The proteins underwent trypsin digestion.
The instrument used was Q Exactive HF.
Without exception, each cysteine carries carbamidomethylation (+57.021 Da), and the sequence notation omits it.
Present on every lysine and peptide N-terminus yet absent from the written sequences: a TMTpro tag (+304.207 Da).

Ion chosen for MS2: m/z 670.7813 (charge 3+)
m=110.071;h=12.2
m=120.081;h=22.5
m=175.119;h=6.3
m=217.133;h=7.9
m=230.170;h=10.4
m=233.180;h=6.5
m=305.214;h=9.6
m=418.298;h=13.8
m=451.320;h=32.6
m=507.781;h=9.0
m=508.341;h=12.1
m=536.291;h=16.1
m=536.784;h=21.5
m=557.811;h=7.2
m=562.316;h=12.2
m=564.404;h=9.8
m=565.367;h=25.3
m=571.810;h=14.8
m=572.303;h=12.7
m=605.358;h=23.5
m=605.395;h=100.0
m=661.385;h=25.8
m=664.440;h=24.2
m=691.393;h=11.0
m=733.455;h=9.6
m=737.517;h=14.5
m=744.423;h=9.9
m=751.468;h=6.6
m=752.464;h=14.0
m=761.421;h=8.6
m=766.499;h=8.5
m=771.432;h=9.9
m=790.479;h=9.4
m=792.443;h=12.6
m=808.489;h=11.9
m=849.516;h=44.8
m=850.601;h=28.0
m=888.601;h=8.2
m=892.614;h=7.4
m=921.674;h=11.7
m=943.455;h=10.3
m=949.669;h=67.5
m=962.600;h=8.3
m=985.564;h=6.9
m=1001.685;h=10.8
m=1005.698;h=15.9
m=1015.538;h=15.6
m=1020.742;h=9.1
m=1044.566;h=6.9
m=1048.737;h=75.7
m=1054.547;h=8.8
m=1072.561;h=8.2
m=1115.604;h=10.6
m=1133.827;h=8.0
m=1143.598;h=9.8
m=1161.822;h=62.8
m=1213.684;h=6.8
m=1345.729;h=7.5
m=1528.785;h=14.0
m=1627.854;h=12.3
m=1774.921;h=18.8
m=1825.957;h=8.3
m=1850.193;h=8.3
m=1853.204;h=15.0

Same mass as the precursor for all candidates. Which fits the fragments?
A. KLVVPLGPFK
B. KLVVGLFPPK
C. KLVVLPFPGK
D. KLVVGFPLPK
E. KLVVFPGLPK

It's C: KLVVLPFPGK. Number of matched b and y ions: 7 for A, 6 for B, 11 for C, 6 for D and 6 for E.

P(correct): 0.99
Peak labels: [(605.395, "y3"), (1048.737, "b4"), (949.669, "b3"), (1161.822, "b5"), (849.516, "y5"), (451.320, "y1"), (850.601, "b2"), (120.081, "F immonium"), (737.517, "b1"), (752.464, "y4"), (508.341, "y2"), (921.674, "a3"), (305.214, "whole tag"), (1020.742, "a4"), (962.600, "y6"), (1133.827, "a5")]